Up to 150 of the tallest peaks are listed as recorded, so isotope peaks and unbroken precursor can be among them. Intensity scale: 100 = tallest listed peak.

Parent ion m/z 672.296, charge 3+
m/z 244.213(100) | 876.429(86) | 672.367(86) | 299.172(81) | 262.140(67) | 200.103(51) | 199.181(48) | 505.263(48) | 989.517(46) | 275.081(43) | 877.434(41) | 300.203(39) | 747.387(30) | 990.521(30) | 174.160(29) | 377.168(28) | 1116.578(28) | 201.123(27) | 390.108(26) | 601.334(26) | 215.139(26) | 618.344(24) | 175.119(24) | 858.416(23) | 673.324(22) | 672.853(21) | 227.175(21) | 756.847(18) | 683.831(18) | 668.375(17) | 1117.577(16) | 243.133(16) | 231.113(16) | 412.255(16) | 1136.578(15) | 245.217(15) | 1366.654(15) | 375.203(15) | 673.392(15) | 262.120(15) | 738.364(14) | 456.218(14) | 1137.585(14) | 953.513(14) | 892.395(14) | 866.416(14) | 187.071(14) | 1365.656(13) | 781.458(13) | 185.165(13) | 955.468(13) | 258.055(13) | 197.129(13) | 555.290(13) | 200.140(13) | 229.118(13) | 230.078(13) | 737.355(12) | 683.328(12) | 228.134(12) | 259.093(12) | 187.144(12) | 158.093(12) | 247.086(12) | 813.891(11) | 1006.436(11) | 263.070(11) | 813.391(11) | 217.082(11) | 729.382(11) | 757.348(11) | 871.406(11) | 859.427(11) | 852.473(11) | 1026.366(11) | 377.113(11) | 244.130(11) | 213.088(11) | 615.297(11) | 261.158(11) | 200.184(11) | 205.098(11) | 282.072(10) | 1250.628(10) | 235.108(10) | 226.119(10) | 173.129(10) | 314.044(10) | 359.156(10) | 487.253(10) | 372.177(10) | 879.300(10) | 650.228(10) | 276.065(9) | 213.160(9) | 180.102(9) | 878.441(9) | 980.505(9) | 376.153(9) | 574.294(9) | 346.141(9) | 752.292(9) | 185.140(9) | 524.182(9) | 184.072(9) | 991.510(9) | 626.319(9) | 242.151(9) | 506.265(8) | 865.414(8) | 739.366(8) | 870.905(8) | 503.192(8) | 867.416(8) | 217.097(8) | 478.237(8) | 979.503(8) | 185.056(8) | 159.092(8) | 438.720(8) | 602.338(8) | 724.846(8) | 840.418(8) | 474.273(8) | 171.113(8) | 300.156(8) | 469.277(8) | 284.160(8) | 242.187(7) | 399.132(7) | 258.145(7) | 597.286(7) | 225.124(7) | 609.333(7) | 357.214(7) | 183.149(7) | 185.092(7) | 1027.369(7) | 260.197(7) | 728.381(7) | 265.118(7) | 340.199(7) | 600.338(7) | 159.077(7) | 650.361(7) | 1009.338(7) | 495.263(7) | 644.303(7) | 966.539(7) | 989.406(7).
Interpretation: NC(+57.02)DLM(+15.99)DNFIEEIKDDK
Conf.: very strong
Calculated monoisotopic mass: 2013.8660 Da | Share of listed intensity explained: 37% | Bonds covered: 13 of 15 | Organism: Entamoeba histolytica | Residues whose order the peaks leave open: N1-C2, D15-K16
Annotation:
244.13 y2-H2O
247.09 a2
258.06 b2-NH3
262.14 y2
275.08 b2
359.16 y3-H2O
372.18 IEE internal
375.20 NFI internal
376.15 DLM(+15.99) internal
377.11 M(+15.99)DN internal
377.17 y3
390.11 b3
438.72 y7++
487.25 y4-H2O
495.26 y8++
503.19 b4
505.26 y4
506.27 y4 M+1
524.18 M(+15.99)DNF internal
600.34 y5-H2O
618.34 y5
650.23 b5
683.33 y11++
683.83 y11++ M+1
724.85 y12-CH4SO++
729.38 y6-H2O
747.39 y6
756.85 y12++
757.35 y12++ M+1
813.39 y13++
813.89 y13++ M+1
858.42 y7-H2O
870.91 y14++
871.41 y14++ M+1
876.43 y7
877.43 y7 M+1
878.44 y7 M+2
879.30 b7
989.52 y8
990.52 y8 M+1
1009.34 b8-NH3
1026.37 b8
1027.37 b8 M+1
1136.58 y9
1137.59 y9 M+1
1250.63 y10
1365.66 y11
1366.65 y11 M+1
Probably mixed in: IGSVIVDLAAANGGNC(+57.02)EVTR (3+), giving b2 171.11, y1 175.12, b3 258.15, b4 357.21, y8 892.40, y9 1006.44

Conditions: The sample was obtained from Entamoeba histolytica HM-1:IMSS. The sample: strain: HM-1:IMSS; material: trophozoites; genotype: HA-EhRacM overexpression; treatment: DSP crosslinking; medium: BIS medium; extract: anti-HA co-immunoprecipitation eluate. Proteins were subjected to digestion with trypsin. Data were collected on Orbitrap Fusion Lumos.